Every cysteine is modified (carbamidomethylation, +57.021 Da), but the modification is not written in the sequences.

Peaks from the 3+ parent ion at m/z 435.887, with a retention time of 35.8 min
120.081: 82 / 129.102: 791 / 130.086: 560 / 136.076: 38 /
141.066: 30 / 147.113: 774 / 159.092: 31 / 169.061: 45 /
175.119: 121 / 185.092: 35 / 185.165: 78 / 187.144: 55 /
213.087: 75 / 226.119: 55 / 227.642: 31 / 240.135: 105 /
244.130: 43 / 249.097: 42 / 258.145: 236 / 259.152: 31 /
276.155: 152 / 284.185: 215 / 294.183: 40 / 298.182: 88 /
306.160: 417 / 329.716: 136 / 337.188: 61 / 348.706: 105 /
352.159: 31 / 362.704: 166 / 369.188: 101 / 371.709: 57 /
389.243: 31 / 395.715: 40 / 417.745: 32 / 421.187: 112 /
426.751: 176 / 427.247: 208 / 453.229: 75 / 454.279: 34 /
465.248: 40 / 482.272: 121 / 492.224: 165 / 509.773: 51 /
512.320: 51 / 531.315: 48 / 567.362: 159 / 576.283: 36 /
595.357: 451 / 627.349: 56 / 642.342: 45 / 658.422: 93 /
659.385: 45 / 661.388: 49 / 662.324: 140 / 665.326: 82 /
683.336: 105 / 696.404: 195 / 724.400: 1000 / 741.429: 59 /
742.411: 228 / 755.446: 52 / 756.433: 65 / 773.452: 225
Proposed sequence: EGTLDKGLADMR
Reliability: 90%
PTMs: none
Calculated mass: 1304.6395 Da
Backbone bonds with an ion: 8 of 11
Source protein: ferroxidase (f5, A0A8C4P120)
Location: 1520-1531
Observed mass: 1304.639 Da
Order not shown by the fragments: E1-T3, G7-L8
Peak assignments:
175.119	y1
306.160	y2
421.187	y3
492.224	y4
662.324	y6
395.715	y7^2
453.229	y8^2
509.773	y9^2
169.061	b2-18
683.336	b7-18

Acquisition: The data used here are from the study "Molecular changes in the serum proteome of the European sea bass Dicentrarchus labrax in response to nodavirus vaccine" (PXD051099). This one is from Dicentrarchus labrax. Experimental condition: material: blood serum. Protein cleavage by trypsin. Instrument | Orbitrap Exploris 480.